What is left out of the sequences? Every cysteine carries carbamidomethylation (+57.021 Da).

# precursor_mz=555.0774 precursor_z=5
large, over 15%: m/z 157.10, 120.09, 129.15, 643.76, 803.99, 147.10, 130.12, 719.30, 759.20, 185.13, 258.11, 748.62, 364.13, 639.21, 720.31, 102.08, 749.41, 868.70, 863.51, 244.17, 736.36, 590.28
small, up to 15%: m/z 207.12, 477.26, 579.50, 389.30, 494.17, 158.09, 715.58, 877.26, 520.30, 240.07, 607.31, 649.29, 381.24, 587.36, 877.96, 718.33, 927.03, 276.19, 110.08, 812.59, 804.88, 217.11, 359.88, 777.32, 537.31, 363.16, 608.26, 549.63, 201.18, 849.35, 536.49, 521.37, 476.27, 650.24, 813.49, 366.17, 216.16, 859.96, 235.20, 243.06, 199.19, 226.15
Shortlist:
* AIQDHLLEVEQSKDQMEKEMLEK	99%
Modified residues: none
Matched intensity: 31%
Bond coverage: 10 of 22
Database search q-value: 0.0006
Observed mass: 2770.351 Da
Assignments:
| m/z | ion |
|---|---|
| 110.08 | immonium H |
| 129.15 | y1-18 |
| 147.10 | y1 |
| 157.10 | a2 |
| 185.13 | b2 |
| 258.11 | y2-18 |
| 276.19 | y2 |
| 389.30 | y3 |
| 520.30 | y4 |
| 649.29 | y5 |
| 748.62 | y12(2+) |
| 777.32 | y6 |
| 812.59 | y13(2+) |
| 877.26 | y14(2+) |

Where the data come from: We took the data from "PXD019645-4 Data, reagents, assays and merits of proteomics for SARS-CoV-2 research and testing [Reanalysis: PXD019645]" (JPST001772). Protein digestion was performed with trypsin. Acquisition was done on Orbitrap Fusion Lumos. MS2 resolution: low (0.5 m/z tolerance).